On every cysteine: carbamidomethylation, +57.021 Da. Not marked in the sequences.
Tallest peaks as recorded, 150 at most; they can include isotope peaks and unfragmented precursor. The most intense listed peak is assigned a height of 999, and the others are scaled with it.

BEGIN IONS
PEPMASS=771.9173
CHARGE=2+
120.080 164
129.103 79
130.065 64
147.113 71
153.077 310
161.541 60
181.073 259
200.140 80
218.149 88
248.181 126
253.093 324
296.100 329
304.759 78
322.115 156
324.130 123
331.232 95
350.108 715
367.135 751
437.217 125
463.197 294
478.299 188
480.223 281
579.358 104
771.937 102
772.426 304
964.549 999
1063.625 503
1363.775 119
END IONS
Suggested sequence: [+43.0058]-HDALVSNALTFLAK (0.90)
Elemental formula: C69H111N19O21
Calculated mass: 1541.8202 Da
Backbone bonds with an ion: 10 of 13
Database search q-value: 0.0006
Species: Trichoplusia ni
What each peak is: imm F (120.080), y1-H2O (129.103), y1 (147.113), a1 (153.077), b1 (181.073), y2-H2O (200.140), y2 (218.149), b2 (296.100), y3 (331.232), b3 (367.135), y4 (478.299), b4 (480.223), y5 (579.358), y9 (964.549), y10 (1063.625)

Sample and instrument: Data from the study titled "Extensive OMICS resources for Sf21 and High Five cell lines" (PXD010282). The study covers Spodoptera frugiperda and Trichoplusia ni. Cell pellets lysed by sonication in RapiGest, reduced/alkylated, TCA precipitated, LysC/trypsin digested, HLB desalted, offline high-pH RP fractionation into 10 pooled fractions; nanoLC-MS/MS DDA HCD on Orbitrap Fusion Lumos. Sample conditions: strain: High Five; material: cells; extract: tryptic peptides, high pH reversed-phase prefractionated; method: MaxQuant Andromeda peak list, HCD FTMS. The peptides result from digestion with trypsin. The peak lists were processed by MaxQuant, which moves fragments of known charge to their 1+ m/z.